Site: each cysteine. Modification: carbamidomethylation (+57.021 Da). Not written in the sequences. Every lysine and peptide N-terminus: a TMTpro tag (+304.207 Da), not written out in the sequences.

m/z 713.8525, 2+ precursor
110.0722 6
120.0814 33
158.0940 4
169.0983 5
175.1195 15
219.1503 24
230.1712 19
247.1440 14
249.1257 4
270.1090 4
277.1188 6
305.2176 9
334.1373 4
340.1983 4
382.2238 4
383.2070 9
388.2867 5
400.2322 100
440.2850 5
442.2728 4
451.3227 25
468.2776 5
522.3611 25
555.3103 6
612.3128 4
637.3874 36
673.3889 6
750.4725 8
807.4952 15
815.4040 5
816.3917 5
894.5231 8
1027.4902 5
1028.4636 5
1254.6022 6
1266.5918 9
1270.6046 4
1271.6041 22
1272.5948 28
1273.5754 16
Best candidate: YSMEPDPAGR, probability 99%
Chemical formula: C55[13C]7H96N14[15N]2O20S; Mass error: +1.5 ppm; Explained intensity: 34%; Bonds covered: 5 of 9; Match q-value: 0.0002; Protein match: Gamma-aminobutyric acid type B receptor subunit 2 (Gabbr2, Q80T41); Residues: 627-636; Protein's organism: Mus musculus
Fragment assignments: y1-NH3 158.0940, y1 175.1195, y5-H2O²⁺ 249.1257, cleaved tag 305.2176, y4-H2O 382.2238, y4-NH3 383.2070, y4 400.2322, a1 440.2850, b1 468.2776, b2 555.3103, y6 612.3128, b4 815.4040, b6 1027.4902

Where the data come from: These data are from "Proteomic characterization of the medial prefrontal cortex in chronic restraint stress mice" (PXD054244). Taxon: Mus musculus. Conditions of this sample: material: medial prefrontal cortex. Digestion: trypsin. Instrument: Orbitrap Fusion Lumos.